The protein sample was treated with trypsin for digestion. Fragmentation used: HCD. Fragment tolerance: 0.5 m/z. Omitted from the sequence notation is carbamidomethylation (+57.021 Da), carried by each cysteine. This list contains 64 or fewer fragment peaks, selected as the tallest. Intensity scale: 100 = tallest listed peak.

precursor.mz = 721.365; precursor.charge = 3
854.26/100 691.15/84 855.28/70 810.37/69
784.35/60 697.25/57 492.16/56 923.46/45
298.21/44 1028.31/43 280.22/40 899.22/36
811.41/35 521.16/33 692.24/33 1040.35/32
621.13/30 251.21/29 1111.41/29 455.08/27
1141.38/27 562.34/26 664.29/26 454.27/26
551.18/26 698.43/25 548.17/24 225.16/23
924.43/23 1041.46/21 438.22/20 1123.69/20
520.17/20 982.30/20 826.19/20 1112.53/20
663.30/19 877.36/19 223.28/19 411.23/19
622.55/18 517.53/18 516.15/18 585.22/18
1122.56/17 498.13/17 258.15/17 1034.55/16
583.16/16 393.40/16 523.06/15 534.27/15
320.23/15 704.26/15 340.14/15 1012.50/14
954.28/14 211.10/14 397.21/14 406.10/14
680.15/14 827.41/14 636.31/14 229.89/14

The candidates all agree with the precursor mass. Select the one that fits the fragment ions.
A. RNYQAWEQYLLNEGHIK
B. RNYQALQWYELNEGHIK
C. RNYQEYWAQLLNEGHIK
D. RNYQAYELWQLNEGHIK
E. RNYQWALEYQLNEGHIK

RNYQEYWAQLLNEGHIK, listed as C.

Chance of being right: 0.99
Ion assignments:
- 854.26: b6
- 691.15: b5
- 855.28: b6 isotope
- 810.37: y7
- 697.25: y6
- 923.46: y8
- 811.41: y7 isotope
- 521.16: b7(2+)
- 692.24: b5 isotope
- 1040.35: b7
- 1111.41: b8
- 454.27: y4
- 698.43: y6 isotope
- 924.43: y8 isotope
- 1041.46: b7 isotope
- 1112.53: b8 isotope
- 1122.56: y10
- 583.16: y5
- 397.21: y3
- 406.10: a3